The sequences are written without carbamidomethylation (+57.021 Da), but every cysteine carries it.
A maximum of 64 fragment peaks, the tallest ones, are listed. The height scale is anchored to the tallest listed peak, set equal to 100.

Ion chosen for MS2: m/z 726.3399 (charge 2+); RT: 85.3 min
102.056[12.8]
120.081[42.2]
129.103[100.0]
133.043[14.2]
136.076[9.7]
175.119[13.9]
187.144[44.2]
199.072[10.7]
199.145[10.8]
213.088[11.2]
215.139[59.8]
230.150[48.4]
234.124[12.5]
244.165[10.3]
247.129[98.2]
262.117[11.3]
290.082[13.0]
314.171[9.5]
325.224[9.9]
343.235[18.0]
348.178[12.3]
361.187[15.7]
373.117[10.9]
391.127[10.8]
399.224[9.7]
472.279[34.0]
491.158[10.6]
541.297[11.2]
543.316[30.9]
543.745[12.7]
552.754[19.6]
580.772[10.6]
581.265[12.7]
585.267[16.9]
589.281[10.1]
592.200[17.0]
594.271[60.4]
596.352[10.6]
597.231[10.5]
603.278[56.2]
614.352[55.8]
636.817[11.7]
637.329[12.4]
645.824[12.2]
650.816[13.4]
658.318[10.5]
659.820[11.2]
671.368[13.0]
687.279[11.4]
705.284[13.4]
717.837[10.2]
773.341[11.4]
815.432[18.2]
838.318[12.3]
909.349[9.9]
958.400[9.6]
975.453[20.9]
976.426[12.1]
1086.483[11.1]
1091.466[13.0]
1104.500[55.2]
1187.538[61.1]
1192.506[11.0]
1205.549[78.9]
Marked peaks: 247.129 -> y2, 348.178 -> y3, 230.150 -> b2, 343.235 -> b3, 472.279 -> b4, 543.316 -> b5, 614.352 -> b6, 671.368 -> b7, 815.432 -> b9, 975.453 -> b10, 1104.500 -> b11, 552.754 -> b11++, 1205.549 -> b12, 603.278 -> b12++, 659.820 -> b13++, 325.224 -> b3-H2O, 1086.483 -> b11-H2O, 543.745 -> b11-H2O++, 1187.538 -> b12-H2O, 594.271 -> b12-H2O++, 650.816 -> b13-H2O++, 187.144 -> int. TL-CO, 215.139 -> int. TL, 290.082 -> int. CE, 314.171 -> int. IEA, 373.117 -> int. CET-H2O, 391.127 -> int. CET, 102.056 -> imm(E), 133.043 -> imm(C(cam))
Assignment: TKIEAAGGSCETLD
P(correct): 99%
Modified residues: only the fixed ones | Calculated monoisotopic mass: 1450.6610 Da | Explained intensity: 63% | Cleavages seen: 11 of 13 | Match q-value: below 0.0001 | Observed mass: 1450.665 Da | Residues the ladder does not order: T1-K2, G8-S9

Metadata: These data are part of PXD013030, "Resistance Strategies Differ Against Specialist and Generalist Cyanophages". Proteolysis was carried out with trypsin. Setup: Q Exactive, HCD.